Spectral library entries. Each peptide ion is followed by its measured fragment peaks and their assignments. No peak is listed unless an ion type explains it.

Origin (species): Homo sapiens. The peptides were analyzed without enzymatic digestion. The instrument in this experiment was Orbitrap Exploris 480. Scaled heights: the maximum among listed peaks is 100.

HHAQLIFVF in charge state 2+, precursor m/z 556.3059
-----
120.081   100 (Imm-F)
166.086   9 (y1)
247.130   3 (a2)
265.154   2 (y2)
275.125   20 (b2)
328.151   10 (b3-H2O)
337.162   5 (internal HAQ)
346.162   5 (b3)
446.225   5 (a4)
450.245   6 (internal HAQL)
474.220   24 (b4)
559.309   10 (a5)
569.295   2 (b5-H2O)
587.304   21 (b5)
672.394   4 (a6)
700.388   6 (b6)
-----
How sure: 0.99